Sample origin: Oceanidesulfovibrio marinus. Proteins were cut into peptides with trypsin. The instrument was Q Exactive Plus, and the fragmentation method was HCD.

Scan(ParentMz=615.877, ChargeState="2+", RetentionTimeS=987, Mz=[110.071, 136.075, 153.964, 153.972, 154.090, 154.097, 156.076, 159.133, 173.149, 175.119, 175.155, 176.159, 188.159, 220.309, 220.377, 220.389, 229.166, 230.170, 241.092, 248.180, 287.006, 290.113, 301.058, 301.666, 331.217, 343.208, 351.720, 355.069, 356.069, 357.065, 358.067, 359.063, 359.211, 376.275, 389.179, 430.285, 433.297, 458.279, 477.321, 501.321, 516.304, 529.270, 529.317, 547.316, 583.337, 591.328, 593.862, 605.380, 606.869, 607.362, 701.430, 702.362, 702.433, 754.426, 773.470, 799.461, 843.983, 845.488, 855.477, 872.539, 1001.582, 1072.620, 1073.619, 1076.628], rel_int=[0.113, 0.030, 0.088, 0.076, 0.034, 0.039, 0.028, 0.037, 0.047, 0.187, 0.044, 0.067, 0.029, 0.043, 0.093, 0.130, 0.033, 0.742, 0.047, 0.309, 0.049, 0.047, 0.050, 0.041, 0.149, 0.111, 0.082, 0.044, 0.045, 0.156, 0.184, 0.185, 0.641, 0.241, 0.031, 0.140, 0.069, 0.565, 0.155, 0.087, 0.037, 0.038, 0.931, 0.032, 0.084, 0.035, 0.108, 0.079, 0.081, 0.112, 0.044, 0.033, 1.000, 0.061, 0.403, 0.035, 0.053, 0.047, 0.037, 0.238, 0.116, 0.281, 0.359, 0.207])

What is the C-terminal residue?
It is lysine (K).

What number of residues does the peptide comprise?
7 residues long.

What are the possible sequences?
[TMT6plex]-EVAPQTK[TMT6plex]
Confidence in the match: 99%
Lower-ranked matches: none close

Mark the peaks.
230.17 intact tag, 331.22 a1, 343.21 y4-NH3^2+, 351.72 y4^2+, 359.21 b1, 376.28 y1, 430.29 a2, 458.28 b2, 477.32 y2, 501.32 a3, 529.32 b3, 605.38 y3, 606.87 precursor-H2O^2+, 607.36 precursor-NH3^2+, 702.43 y4, 754.43 b5, 773.47 y5, 855.48 b6, 872.54 y6